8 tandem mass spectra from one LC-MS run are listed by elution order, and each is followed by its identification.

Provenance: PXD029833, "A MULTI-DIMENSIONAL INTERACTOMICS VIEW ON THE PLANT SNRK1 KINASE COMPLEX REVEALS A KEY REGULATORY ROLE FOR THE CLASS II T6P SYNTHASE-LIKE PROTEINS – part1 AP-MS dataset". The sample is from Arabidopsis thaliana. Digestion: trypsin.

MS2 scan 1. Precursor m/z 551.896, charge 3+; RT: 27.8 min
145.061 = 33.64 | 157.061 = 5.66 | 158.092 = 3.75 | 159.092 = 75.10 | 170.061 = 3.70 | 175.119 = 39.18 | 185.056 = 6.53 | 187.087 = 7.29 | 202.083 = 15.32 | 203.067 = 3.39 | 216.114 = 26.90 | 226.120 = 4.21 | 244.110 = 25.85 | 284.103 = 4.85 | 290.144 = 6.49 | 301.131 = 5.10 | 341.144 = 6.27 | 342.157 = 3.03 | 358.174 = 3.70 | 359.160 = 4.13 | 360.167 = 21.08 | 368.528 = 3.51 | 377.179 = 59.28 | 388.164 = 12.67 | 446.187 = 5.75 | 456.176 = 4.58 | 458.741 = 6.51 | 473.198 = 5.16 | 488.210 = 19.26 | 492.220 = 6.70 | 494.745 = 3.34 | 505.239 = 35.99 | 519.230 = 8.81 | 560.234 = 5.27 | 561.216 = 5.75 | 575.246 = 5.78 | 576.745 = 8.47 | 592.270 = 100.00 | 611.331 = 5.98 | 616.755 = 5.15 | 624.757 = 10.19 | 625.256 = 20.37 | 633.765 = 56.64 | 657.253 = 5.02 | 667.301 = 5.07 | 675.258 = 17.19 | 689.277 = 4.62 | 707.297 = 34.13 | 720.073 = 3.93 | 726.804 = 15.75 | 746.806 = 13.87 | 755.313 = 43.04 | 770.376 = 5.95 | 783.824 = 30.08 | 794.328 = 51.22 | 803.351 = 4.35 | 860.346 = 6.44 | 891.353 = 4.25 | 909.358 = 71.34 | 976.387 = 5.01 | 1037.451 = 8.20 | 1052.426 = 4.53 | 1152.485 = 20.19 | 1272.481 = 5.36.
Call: SGGWNDKDSDSQSDR
Chance of being right: 99%
Order taken from the database: none
Labelled peaks: 145.061 = b2, 158.092 = y1-NH3, 159.092 = W immonium, 175.119 = y1, 185.056 = int DS-H2O, 202.083 = b3, 203.067 = int DS, 216.114 = int GW-CO, 244.110 = int GW, 290.144 = y2, 301.131 = int WN, 358.174 = int NDK, 360.167 = a4, 377.179 = y3, 388.164 = b4, 446.187 = int DKDS, 473.198 = int NDKD, 488.210 = y4-NH3, 505.239 = y4, 519.230 = y9++, 575.246 = y5-NH3, 576.745 = y10++, 592.270 = y5, 624.757 = y11-H2O++, 625.256 = y11-NH3++, 633.765 = y11++, 707.297 = y6, 726.804 = y12++, 746.806 = y13-NH3++, 755.313 = y13++, 783.824 = y14++, 794.328 = y7, 860.346 = b8, 891.353 = y8-H2O, 909.358 = y8, 1037.451 = y9, 1152.485 = y10

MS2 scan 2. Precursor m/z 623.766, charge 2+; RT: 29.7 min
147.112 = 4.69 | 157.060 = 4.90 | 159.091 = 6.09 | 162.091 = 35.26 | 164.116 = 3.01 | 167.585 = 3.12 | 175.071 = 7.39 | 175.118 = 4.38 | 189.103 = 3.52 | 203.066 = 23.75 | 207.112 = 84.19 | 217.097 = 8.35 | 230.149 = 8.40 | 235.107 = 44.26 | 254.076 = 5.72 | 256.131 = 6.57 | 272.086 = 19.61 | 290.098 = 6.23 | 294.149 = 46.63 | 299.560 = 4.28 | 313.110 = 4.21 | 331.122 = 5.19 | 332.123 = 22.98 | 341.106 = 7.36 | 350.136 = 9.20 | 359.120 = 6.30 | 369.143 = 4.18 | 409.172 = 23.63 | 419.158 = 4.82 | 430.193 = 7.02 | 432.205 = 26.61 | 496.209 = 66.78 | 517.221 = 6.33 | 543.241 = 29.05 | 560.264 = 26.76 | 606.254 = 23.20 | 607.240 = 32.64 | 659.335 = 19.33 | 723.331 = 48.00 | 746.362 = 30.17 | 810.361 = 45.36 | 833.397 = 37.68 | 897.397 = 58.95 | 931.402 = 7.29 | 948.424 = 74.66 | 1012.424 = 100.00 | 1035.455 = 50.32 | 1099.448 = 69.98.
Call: FSDSSVQSDM[+15.9949]K
Chance of being right: 99%
Order taken from the database: V6-Q7
Labelled peaks: 147.112 = y1, 157.060 = int SS-H2O, 175.071 = int SS, 203.066 = int SD, 207.112 = a2, 217.097 = b2-H2O, 230.149 = y2-CH4SO, 235.107 = b2, 272.086 = int SDS-H2O, 290.098 = int SDS, 294.149 = y2, 313.110 = int QSD-H2O, 331.122 = int QSD, 332.123 = b3-H2O, 350.136 = b3, 409.172 = y3, 419.158 = b4-H2O, 430.193 = int VQSD, 432.205 = y4-CH4SO, 496.209 = y4, 560.264 = y5-CH4SO, 606.254 = y5-H2O, 607.240 = y5-NH3, 659.335 = y6-CH4SO, 723.331 = y6, 746.362 = y7-CH4SO, 810.361 = y7, 833.397 = y8-CH4SO, 897.397 = y8, 948.424 = y9-CH4SO, 1012.424 = y9, 1035.455 = y10-CH4SO, 1099.448 = y10

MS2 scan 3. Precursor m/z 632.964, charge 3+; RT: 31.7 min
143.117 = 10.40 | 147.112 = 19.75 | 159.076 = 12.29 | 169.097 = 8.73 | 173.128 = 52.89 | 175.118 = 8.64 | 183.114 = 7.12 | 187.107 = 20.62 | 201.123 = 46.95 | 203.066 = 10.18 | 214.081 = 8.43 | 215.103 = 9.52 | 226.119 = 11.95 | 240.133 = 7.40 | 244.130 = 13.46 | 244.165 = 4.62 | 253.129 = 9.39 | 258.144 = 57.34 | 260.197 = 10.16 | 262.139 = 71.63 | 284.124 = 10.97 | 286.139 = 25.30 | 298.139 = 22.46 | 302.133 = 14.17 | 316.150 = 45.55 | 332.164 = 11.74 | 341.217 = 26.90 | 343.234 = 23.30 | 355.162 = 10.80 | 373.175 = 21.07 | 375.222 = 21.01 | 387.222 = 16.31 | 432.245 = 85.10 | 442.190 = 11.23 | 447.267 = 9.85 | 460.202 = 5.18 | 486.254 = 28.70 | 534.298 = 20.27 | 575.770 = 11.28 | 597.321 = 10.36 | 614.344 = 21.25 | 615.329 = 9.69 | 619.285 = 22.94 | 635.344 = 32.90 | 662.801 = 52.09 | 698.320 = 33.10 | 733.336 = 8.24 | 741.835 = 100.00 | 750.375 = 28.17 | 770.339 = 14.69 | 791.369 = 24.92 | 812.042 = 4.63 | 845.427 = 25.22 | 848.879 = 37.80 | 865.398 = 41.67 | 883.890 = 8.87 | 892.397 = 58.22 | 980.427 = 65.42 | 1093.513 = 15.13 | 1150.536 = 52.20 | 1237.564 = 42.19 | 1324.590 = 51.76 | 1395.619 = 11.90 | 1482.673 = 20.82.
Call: ISDVSASSGLDDDTSGSRK
Chance of being right: 99%
Order taken from the database: G16-R18
Labelled peaks: 147.112 = y1, 159.076 = int SA, 169.097 = int VS-H2O, 173.128 = a2, 183.114 = b2-H2O, 187.107 = int VS, 201.123 = b2, 203.066 = int SD, 215.103 = int DV, 240.133 = int VSA-H2O, 258.144 = int VSA, 284.124 = int SDV-H2O, 286.139 = int GLD, 298.139 = b3-H2O, 302.133 = int SDV, 316.150 = b3, 447.267 = y4, 534.298 = y5, 575.770 = y11++, 619.285 = y12++, 635.344 = y6, 662.801 = y13++, 698.320 = y14++, 741.835 = y15++, 750.375 = y7, 791.369 = y16++, 848.879 = y17++, 865.398 = y8, 883.890 = y18-NH3++, 892.397 = y18++, 980.427 = y9, 1093.513 = y10, 1150.536 = y11, 1237.564 = y12, 1324.590 = y13, 1395.619 = y14, 1482.673 = y15

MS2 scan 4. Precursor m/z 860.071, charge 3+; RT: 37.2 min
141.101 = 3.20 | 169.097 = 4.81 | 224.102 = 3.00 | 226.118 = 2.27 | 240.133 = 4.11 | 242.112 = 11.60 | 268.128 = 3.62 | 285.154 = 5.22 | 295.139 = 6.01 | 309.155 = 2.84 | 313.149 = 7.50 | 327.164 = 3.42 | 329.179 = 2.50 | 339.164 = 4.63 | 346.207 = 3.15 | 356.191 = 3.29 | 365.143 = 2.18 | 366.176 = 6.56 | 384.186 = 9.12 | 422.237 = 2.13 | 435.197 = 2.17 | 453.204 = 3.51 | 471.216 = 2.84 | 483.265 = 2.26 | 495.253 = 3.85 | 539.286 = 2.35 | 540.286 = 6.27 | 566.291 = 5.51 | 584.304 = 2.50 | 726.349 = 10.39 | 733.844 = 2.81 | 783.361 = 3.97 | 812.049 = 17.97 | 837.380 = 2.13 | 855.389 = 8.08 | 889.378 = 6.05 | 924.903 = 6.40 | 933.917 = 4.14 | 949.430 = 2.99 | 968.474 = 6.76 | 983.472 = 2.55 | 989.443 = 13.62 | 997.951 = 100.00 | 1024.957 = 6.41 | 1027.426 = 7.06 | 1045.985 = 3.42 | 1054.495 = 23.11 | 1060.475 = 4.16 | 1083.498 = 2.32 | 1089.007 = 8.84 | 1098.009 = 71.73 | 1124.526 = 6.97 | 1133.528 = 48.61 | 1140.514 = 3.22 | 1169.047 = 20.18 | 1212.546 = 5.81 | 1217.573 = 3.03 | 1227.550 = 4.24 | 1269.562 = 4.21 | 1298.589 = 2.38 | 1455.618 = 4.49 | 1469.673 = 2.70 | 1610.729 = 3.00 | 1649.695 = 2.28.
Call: SGPAASLPGLRDEDEDIEGEGHQAK
Chance of being right: 99%
Order taken from the database: S1-G2, G9-D14, G19-E20, Q23-K25
Labelled peaks: 141.101 = int PA-CO, 169.097 = int PA, 224.102 = b3-H2O, 226.118 = int GPA, 240.133 = int PAA, 242.112 = b3, 285.154 = a4, 295.139 = b4-H2O, 313.149 = b4, 327.164 = int PAAS, 329.179 = y3-NH3, 346.207 = y3, 356.191 = a5, 366.176 = b5-H2O, 384.186 = b5, 453.204 = b6-H2O, 471.216 = b6, 483.265 = y4, 540.286 = y5, 566.291 = b7-H2O, 584.304 = b7, 726.349 = y7, 812.049 = y23+++, 837.380 = y8-H2O, 855.389 = y8, 949.430 = y17++, 968.474 = y9, 989.443 = y18-NH3++, 997.951 = y18++, 1045.985 = y19-NH3++, 1054.495 = y19++, 1083.498 = y10, 1089.007 = y20-H2O++, 1098.009 = y20++, 1124.526 = y21-H2O++, 1133.528 = y21++, 1169.047 = y22++, 1212.546 = y11, 1217.573 = y23++, 1610.729 = b16

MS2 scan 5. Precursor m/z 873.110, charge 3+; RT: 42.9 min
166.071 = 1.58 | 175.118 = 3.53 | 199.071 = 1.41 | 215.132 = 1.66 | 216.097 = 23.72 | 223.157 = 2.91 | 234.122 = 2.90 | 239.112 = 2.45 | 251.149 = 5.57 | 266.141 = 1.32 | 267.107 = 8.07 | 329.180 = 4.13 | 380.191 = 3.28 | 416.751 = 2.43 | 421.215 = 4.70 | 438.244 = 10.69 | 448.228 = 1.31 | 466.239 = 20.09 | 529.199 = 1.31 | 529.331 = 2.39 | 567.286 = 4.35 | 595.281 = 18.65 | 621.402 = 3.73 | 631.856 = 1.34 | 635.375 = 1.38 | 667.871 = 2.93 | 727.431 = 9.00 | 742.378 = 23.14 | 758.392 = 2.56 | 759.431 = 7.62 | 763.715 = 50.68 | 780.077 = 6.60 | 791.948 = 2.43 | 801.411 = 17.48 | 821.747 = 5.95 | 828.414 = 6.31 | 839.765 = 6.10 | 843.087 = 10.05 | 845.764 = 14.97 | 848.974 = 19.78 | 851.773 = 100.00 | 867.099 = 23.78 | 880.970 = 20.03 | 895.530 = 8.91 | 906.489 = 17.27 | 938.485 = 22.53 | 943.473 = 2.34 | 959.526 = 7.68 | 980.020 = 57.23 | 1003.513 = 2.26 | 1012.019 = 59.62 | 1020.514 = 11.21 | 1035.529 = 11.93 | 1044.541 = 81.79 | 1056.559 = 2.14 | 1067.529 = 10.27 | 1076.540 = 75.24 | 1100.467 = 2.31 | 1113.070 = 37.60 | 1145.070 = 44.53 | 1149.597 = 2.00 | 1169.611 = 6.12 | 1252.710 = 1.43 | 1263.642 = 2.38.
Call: TNLHEFDNEALAFRPILGSM[+15.9949]LGR
Chance of being right: 90%
Order taken from the database: T1-N2, N8-E9, A10-A12, F13-R14, P15-G22
Labelled peaks: 175.118 = y1, 199.071 = b2-NH3, 216.097 = b2, 329.180 = b3, 380.191 = int LHE, 438.244 = a4, 448.228 = b4-H2O, 466.239 = b4, 529.199 = int HEFD, 567.286 = a5, 595.281 = b5, 631.856 = y11++, 727.431 = y14-CH4SO++, 759.431 = y14++, 763.715 = y20+++, 801.411 = y21+++, 848.974 = y16-CH4SO++, 851.773 = prec-CH4SO+++, 867.099 = prec-H2O+++, 880.970 = y16++, 895.530 = y9-CH4SO, 906.489 = y17-CH4SO++, 938.485 = y17++, 959.526 = y9, 980.020 = y18-CH4SO++, 1003.513 = y18-NH3++, 1012.019 = y18++, 1044.541 = y19-CH4SO++, 1067.529 = y19-H2O++, 1076.540 = y19++, 1100.467 = b9, 1113.070 = y20-CH4SO++, 1145.070 = y20++

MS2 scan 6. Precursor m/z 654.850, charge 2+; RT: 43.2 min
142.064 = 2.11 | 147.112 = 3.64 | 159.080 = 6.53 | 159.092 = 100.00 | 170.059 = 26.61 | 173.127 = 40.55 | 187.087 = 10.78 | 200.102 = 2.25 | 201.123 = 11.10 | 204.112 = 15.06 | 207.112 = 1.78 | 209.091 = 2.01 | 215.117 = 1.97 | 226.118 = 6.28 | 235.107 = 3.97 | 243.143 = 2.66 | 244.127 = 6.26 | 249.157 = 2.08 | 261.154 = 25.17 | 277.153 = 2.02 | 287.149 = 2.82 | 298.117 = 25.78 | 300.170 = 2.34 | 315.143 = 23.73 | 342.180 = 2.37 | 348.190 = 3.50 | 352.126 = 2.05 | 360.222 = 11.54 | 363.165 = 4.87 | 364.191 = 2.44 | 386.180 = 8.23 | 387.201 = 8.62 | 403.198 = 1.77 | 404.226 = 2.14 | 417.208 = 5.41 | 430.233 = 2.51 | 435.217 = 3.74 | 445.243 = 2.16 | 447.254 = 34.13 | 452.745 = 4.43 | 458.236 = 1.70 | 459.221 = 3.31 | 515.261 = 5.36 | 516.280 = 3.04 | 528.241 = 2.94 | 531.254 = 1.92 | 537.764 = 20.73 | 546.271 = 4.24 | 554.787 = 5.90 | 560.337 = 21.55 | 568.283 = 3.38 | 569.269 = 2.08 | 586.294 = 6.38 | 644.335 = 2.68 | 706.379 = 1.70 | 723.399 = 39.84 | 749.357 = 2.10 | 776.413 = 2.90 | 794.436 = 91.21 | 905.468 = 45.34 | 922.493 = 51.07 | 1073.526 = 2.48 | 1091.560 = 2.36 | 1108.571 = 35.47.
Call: SLWQAYLSVNK
Chance of being right: 99%
Order taken from the database: S1-L2
Labelled peaks: 147.112 = y1, 159.092 = W immonium, 173.127 = a2, 200.102 = int QA, 201.123 = b2, 207.112 = int AY-CO, 235.107 = int AY, 243.143 = y2-H2O, 244.127 = y2-NH3, 249.157 = int YL-CO, 261.154 = y2, 277.153 = int YL, 287.149 = int WQ-CO, 300.170 = int LW, 315.143 = int WQ, 348.190 = int AYL, 360.222 = y3, 363.165 = int QAY, 386.180 = int WQA, 387.201 = b3, 447.254 = y4, 452.745 = y8-H2O++, 515.261 = b4, 546.271 = y9-NH3++, 554.787 = y9++, 560.337 = y5, 568.283 = b5-H2O, 569.269 = b5-NH3, 586.294 = b5, 706.379 = y6-NH3, 723.399 = y6, 749.357 = b6, 794.436 = y7, 905.468 = y8-NH3, 922.493 = y8, 1108.571 = y9

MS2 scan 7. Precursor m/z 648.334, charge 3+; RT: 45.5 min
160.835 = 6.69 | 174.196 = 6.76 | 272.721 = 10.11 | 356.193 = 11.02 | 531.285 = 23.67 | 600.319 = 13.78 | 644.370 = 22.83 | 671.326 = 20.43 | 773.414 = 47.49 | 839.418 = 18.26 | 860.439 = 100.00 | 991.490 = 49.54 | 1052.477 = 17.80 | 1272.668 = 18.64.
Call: SDVQQIPALMSELENLR
Chance of being right: 90%
Order taken from the database: S1-I6, P7-A8, E14-R17
Labelled peaks: 356.193 = int VQQ, 531.285 = y4, 644.370 = y5, 671.326 = b6, 773.414 = y6, 839.418 = b8, 860.439 = y7, 991.490 = y8, 1272.668 = y11

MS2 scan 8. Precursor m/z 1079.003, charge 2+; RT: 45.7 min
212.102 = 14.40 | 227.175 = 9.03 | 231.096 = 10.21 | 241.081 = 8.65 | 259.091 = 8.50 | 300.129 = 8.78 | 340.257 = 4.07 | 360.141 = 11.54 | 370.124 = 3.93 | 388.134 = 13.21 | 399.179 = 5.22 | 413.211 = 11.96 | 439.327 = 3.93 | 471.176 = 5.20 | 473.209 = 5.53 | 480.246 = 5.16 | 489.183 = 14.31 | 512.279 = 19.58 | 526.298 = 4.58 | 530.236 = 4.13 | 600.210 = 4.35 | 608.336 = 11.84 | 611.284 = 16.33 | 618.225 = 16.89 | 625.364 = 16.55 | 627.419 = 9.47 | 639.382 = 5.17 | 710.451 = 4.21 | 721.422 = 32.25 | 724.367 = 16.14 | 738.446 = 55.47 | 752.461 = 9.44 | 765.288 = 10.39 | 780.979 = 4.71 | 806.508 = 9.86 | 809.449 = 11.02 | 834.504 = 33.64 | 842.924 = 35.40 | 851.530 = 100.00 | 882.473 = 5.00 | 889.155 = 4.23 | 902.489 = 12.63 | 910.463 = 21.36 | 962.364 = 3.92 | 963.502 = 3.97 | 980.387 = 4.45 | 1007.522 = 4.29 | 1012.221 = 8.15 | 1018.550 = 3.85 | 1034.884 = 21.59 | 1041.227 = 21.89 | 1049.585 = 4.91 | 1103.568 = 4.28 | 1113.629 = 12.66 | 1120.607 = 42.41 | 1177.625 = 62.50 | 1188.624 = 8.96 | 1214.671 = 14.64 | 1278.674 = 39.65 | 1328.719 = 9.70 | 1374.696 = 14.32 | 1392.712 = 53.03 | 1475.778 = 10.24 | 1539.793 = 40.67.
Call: TEEEEFNTGPLSVLMM[+15.9949]SVK
Chance of being right: 95%
Order taken from the database: T1-E2, S12-V13, M16-K19
Labelled peaks: 231.096 = b2, 241.081 = int EE-H2O, 259.091 = int EE, 360.141 = b3, 370.124 = int EEE-H2O, 388.134 = int EEE, 471.176 = b4-H2O, 480.246 = y4, 489.183 = b4, 512.279 = y9++, 600.210 = b5-H2O, 611.284 = y5, 618.225 = b5, 724.367 = y6, 765.288 = b6, 910.463 = y8, 962.364 = b8-H2O, 980.387 = b8, 1103.568 = y10-NH3, 1113.629 = y11-CH4SO, 1120.607 = y10, 1177.625 = y11, 1214.671 = y12-CH4SO, 1278.674 = y12, 1328.719 = y13-CH4SO, 1374.696 = y13-H2O, 1392.712 = y13, 1475.778 = y14-CH4SO, 1539.793 = y14